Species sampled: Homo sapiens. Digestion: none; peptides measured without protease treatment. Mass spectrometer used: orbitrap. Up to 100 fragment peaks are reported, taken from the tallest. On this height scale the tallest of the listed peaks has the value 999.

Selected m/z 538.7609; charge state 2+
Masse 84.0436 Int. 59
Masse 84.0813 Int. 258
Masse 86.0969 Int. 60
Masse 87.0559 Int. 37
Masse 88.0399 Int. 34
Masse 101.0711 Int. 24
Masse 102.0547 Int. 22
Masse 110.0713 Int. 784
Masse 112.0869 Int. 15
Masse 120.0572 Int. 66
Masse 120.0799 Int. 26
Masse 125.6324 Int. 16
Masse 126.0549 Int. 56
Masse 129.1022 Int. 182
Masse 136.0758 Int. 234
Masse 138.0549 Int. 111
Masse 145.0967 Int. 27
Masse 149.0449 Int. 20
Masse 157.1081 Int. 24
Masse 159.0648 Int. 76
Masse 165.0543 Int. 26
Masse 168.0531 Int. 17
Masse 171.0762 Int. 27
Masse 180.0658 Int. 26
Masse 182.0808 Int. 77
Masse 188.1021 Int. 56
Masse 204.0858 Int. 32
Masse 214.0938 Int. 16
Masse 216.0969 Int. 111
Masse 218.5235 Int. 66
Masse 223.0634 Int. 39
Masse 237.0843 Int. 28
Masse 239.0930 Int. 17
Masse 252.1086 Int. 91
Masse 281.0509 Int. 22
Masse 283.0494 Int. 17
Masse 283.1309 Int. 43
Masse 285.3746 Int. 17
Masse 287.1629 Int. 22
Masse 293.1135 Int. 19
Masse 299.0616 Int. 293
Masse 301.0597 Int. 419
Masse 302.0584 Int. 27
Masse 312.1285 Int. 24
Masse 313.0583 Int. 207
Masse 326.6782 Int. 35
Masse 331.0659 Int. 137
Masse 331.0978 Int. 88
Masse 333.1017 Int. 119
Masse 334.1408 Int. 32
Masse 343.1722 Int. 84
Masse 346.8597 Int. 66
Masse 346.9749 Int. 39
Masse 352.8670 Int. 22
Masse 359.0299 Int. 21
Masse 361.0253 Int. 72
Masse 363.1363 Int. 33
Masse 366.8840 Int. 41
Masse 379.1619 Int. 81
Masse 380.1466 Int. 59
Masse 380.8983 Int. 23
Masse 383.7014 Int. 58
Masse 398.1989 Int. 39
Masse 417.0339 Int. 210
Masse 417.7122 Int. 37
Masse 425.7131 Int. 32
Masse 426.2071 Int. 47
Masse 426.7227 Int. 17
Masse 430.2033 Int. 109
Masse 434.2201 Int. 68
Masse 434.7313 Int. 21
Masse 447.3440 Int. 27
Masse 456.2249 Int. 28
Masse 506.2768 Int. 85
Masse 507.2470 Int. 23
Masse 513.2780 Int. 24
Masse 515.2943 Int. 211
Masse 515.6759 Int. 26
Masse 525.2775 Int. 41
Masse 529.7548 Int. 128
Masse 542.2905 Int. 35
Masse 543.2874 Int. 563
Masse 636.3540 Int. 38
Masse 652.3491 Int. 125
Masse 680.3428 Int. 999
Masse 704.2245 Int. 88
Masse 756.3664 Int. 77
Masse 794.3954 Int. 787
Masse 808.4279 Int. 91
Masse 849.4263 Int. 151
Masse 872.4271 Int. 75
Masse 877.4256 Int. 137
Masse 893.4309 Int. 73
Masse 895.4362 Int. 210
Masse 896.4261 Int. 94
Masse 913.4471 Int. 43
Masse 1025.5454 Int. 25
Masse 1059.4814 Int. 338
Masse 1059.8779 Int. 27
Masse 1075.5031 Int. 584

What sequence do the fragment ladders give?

The precursor at m/z 538.7609 with charge 2+ has a neutral mass of 1075.507 Da.

From the N-terminus, the b series, with one proton (1.007) as its origin:
b? 343.1722: +342.1649 = possibly R + W
b? 430.2033: +87.0311 = S
b? 543.2874: +113.0841 = L/I
b? 680.3428: +137.0554 = H
b? 794.3954: +114.0526 = N
b? 895.4362: +101.0408 = T
Step from the last b ion to MH+ less water: 163.07 = Y

Putting the steps together: <342.1649>SLHNTY. This is not a full sequence. Leu and Ile weigh the same, so both are written L.

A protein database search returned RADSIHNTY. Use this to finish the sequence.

Gap 342.1649 -> RAD (342.165)
The whole peptide comes to 1075.505 Da, against 1075.507 measured.

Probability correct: 99%
What each peak is:
86.0969	L/I immonium
87.0559	N immonium
88.0399	D immonium
110.0713	H immonium
112.0869	R-NH3 immonium
136.0758	Y immonium
182.0808	y1
188.1021	internal NT-CO
216.0969	internal NT
252.1086	internal HN
283.1309	y2
343.1722	b3
379.1619	y3-H2O
380.1466	y3-NH3
430.2033	b4
515.2943	a5
525.2775	b5-H2O
529.7548	p-H2O²⁺
543.2874	b5
652.3491	a6
680.3428	b6
794.3954	b7
877.4256	b8-H2O
895.4362	b8